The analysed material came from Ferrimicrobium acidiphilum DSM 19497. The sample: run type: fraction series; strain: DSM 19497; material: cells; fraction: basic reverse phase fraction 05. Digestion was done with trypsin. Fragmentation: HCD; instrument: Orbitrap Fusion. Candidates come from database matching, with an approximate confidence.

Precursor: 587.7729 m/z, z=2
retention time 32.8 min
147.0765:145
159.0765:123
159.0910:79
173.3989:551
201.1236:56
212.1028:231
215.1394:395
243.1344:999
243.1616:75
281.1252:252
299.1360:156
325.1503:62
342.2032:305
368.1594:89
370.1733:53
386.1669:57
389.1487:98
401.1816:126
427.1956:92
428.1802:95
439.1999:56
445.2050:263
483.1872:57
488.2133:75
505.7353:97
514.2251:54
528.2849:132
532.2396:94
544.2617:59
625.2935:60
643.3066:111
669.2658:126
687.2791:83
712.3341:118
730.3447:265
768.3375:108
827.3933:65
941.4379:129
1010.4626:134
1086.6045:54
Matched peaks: 147.0765 y2; 159.0765 int SA; 159.0910 immonium W; 212.1028 int PN; 215.1394 a2; 243.1344 b2; 281.1252 int SPN-H2O; 299.1360 int SPN; 342.2032 b3; 370.1733 int PNSA; 386.1669 int SPNS; 389.1487 int WDS; 401.1816 int VWD; 427.1956 y5-H2O; 428.1802 y5-NH3; 445.2050 y5; 488.2133 int VWDS; 514.2251 y6-H2O; 528.2849 b4; 532.2396 y6; 625.2935 b5-H2O; 643.3066 b5; 712.3341 b6-H2O; 730.3447 b6; 827.3933 b7; 941.4379 b8; 1010.4626 b9-H2O
Candidate: LEVWDSPNSAG
Posterior probability: 99%
Chemical formula: C51H75N13O19
Calculated monoisotopic mass: 1173.5302 Da
Matched intensity: 76%
Bonds covered: 8 of 10
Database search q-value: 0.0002
Peptide ends: one end was not made by the enzyme